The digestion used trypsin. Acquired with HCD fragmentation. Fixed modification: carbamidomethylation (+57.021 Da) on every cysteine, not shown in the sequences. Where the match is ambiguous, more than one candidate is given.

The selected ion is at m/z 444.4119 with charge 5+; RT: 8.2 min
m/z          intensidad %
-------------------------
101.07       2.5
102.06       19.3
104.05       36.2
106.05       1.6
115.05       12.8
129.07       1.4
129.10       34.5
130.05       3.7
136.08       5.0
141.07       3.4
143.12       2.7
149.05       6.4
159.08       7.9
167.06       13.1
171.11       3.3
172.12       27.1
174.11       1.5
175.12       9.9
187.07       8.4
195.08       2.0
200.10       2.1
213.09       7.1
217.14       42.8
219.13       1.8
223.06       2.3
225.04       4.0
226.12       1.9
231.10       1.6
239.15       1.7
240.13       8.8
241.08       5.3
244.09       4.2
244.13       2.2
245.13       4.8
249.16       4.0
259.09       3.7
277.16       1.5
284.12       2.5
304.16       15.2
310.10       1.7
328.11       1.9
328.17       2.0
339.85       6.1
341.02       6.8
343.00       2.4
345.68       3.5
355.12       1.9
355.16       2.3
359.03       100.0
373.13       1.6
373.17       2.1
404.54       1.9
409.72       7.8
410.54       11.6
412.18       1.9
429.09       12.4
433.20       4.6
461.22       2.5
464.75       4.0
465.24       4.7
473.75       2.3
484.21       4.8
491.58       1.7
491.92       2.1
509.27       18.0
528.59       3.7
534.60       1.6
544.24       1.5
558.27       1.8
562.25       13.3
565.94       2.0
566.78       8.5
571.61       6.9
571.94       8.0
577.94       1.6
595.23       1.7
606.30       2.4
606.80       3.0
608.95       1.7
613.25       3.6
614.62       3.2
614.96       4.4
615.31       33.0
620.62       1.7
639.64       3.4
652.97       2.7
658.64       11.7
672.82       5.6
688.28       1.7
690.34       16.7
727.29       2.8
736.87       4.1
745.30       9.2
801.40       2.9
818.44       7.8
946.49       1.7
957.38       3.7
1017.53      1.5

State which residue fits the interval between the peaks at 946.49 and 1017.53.
It works out to 71.04, which fits alanine (A) (residue mass 71.04).

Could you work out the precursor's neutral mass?
The m/z less the proton mass (1.00728), all multiplied by 5, is 2217.023 Da.

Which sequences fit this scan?
1. MLGGEEEKDPDAQKKEEER, 0.99

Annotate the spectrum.
| m/z | ion |
|---|---|
| 175.12 | y_1 |
| 304.16 | y_2 |
| 433.20 | y_3 |
| 562.25 | y_4 |
| 690.34 | y_5 |
| 345.68 | y_5++ |
| 818.44 | y_6 |
| 409.72 | y_6++ |
| 946.49 | y_7 |
| 473.75 | y_7++ |
| 1017.53 | y_8 |
| 509.27 | y_8++ |
| 339.85 | y_8+++ |
| 566.78 | y_9++ |
| 615.31 | y_10++ |
| 410.54 | y_10+++ |
| 672.82 | y_11++ |
| 736.87 | y_12++ |
| 491.58 | y_12+++ |
| 534.60 | y_13+++ |
| 620.62 | y_15+++ |
| 639.64 | y_16+++ |
| 658.64 | y_17+++ |
| 245.13 | b_2 |
| 544.24 | y_4-H2O |
| 464.75 | y_7-H2O++ |
| 465.24 | y_7-NH3++ |
| 558.27 | y_9-NH3++ |
| 606.30 | y_10-H2O++ |
| 606.80 | y_10-NH3++ |
| 217.14 | a_2 |
| 115.05 | GG internal |
| 143.12 | LG-CO internal |
| 159.08 | GE-CO internal |
| 171.11 | LG internal |
| 187.07 | GE internal |
| 200.10 | AQ internal |
| 213.09 | DP internal |
| 231.10 | EE-CO internal |
| 241.08 | EE-H2O internal |
| 244.09 | GGE internal |
| 244.13 | KD internal |
| 259.09 | EE internal |
| 284.12 | PDA internal |
| 328.11 | DPD internal |
| 355.16 | EKD-H2O internal |
| 373.13 | GGEE internal |
| 373.17 | EKD internal |
| 412.18 | PDAQ internal |
| 101.07 | imm(Q) |
| 102.06 | imm(E) |
| 104.05 | imm(M) |
| 491.92 | y_12+++ iso1 |

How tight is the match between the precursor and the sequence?
Since the calculated m/z is 444.4117, the error works out to +0.5 ppm.